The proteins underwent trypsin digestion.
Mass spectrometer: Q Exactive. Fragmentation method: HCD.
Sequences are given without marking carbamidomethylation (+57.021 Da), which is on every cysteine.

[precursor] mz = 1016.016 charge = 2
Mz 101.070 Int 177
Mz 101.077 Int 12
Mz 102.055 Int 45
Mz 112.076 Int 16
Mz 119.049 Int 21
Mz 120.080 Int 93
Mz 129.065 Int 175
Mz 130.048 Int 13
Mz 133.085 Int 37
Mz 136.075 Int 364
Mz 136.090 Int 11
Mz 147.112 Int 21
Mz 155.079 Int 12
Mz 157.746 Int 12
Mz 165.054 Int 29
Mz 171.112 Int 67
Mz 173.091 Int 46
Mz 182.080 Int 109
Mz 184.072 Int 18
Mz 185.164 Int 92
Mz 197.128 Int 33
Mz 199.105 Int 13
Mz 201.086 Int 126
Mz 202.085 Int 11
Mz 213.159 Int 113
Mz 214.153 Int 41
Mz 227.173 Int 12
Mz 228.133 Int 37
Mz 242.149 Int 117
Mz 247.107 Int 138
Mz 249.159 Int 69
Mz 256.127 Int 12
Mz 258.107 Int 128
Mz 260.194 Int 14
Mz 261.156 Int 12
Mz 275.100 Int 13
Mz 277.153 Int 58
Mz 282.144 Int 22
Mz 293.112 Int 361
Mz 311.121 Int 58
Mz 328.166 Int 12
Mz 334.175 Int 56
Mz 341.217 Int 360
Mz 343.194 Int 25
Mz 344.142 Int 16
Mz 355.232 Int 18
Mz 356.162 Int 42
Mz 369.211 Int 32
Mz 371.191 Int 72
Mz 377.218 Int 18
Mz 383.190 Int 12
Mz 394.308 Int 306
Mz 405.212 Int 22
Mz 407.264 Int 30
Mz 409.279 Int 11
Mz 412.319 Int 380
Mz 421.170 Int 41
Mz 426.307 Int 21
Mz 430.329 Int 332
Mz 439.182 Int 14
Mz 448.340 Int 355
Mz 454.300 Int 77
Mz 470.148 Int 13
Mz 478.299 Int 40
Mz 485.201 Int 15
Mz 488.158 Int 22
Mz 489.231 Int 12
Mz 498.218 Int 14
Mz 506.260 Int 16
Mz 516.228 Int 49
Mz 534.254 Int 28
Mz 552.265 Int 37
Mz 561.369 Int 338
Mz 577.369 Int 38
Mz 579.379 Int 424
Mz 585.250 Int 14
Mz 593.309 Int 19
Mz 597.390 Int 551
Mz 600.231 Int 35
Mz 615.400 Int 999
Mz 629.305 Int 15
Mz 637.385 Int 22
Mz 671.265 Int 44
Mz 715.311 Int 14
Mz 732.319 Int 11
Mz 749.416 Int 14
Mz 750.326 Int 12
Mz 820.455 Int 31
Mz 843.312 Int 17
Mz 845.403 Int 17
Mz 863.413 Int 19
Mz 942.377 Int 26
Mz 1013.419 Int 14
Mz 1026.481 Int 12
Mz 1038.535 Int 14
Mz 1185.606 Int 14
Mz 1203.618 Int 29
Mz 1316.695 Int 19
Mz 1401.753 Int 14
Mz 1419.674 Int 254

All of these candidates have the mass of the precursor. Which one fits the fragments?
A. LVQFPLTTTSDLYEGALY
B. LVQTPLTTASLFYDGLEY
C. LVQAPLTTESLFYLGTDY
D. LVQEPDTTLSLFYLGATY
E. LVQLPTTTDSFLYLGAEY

Option: E; peptide: LVQLPTTTDSFLYLGAEY. Matched b and y fragment ions: 6 for A, 4 for B, 3 for C, 3 for D and 9 for E.

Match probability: 0.99
Fragment ions: 101.070 Q immonium, 102.055 E immonium, 120.080 F immonium, 136.075 Y immonium, 182.080 y1, 185.164 a2, 213.159 b2, 242.149 int LGA, 258.107 int GAE, 293.112 y2-H2O, 311.121 y2, 334.175 int YLG, 341.217 b3, 371.191 int LGAE, 405.212 int YLGA, 421.170 y4-H2O, 426.307 a4, 439.182 y4, 454.300 b4, 516.228 int PTTTD, 534.254 y5-H2O, 552.265 y5, 1038.535 b10-H2O, 1185.606 b11-H2O, 1203.618 b11, 1316.695 b12